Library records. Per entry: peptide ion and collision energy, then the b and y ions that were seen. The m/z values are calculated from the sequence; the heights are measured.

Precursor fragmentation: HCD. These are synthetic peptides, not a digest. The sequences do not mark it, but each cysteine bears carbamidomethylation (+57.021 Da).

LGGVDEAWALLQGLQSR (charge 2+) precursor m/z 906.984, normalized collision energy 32
[171.1128,9] = b2
[175.1190,10] = y1
[228.1343,25] = b3
[262.1510,11] = y2
[327.2027,7] = b4
[390.2096,17] = y3
[442.2296,11] = b5
[560.3151,47] = y5
[571.2722,6] = b6
[642.3093,10] = b7
[688.3737,44] = y6
[801.4577,60] = y7
[828.3887,5] = b8
[899.4258,18] = b9
[914.5418,62] = y8
[985.5789,100] = y9
[1012.5098,7] = b10
[1171.6582,80] = y10
[1242.6953,40] = y11
[1371.7379,13] = y12
[1486.7649,27] = y13

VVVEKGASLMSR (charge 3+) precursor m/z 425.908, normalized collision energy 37
[175.1190,41] = y1
[199.1441,17] = b2
[262.1510,7] = y2
[297.1574,3] = y5^2
[393.1915,15] = y3
[425.2342,15] = y8^2
[489.7555,3] = y9^2
[506.2755,8] = y4
[593.3076,21] = y5
[664.3447,19] = y6
[721.3661,100] = y7
[849.4611,32] = y8
[978.5037,13] = y9

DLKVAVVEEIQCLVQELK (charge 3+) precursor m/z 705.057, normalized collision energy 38
[147.1128,100] = y1
[229.1183,36] = b2
[260.1969,57] = y2
[357.2133,11] = b3
[389.2395,20] = y3
[445.2442,16] = y7^2
[456.2816,38] = b4
[517.2980,50] = y4
[527.3188,40] = b5
[616.3665,58] = y5
[626.3872,74] = b6
[725.4556,37] = b7
[729.4505,27] = y6
[854.4982,25] = b8
[889.4811,62] = y7
[983.5408,39] = b9
[1017.5397,19] = y8
[1130.6238,12] = y9

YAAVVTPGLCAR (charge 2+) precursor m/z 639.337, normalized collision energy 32
[175.1190,8] = y1
[235.1077,61] = b2
[246.1561,2] = y2
[306.1448,77] = b3
[337.1761,11] = y6^2
[387.7000,5] = y7^2
[405.2133,27] = b4
[504.2816,2] = b5
[576.2922,4] = y5
[605.3293,2] = b6
[673.3450,96] = y6
[774.3927,82] = y7
[873.4611,100] = y8
[972.5295,25] = y9
[1043.5667,24] = y10
[1114.6038,4] = y11

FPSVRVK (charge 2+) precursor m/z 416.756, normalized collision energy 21
[245.1284,10] = b2
[246.1812,1] = y2
[294.6950,5] = y5^2
[332.1605,1] = b3
[343.2214,100] = y6^2
[402.2823,1] = y3
[431.2289,1] = b4
[501.3507,2] = y4
[587.3300,1] = b5
[588.3828,34] = y5
[685.4355,17] = y6

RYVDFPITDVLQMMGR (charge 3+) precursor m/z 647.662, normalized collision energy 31
[175.1190,36] = y1
[389.6978,46] = b6^2
[494.2214,20] = y4
[534.2671,34] = b4
[603.8113,11] = b10^2
[622.2800,56] = y5
[681.3355,100] = b5
[735.3640,86] = y6
[834.4324,15] = y7
[891.4723,18] = b7
[949.4594,33] = y8
[1050.5071,16] = y9
[1107.5470,49] = b9